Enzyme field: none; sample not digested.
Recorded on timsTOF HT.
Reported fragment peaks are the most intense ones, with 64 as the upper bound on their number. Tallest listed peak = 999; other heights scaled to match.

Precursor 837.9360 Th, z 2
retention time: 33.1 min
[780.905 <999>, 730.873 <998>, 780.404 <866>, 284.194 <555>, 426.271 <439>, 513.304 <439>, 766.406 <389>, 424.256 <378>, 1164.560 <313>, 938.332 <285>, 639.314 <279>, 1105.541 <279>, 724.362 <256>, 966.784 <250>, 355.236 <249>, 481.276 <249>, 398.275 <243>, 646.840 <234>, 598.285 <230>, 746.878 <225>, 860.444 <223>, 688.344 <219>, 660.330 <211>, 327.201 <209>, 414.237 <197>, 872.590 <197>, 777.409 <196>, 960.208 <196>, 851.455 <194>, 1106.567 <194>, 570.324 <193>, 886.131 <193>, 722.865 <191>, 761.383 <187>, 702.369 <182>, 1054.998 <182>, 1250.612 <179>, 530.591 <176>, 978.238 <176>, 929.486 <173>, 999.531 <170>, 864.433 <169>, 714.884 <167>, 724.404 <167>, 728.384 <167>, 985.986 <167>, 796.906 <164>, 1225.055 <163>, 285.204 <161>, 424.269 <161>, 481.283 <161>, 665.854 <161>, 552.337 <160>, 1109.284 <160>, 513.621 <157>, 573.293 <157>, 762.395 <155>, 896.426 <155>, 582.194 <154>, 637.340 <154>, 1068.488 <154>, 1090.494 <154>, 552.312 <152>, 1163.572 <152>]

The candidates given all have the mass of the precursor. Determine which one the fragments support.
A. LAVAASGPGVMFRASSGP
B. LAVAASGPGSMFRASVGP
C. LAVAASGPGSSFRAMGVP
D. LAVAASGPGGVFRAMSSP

Chosen: C (LAVAASGPGSSFRAMGVP). The b and y ions that match come to 8 for A, 10 for B, 12 for C and 8 for D.

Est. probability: 99%
Explained peaks: b3 (284.194), b4 (355.236), a5 (398.275), b5 (426.271), b6 (513.304), b7-H2O (552.312), b7 (570.324), b15^2 (702.369), b9 (724.404), b16^2 (730.873), y7 (777.409), b17^2 (780.404), b17^2 iso1 (780.905), y8 (864.433), y11 (1105.541)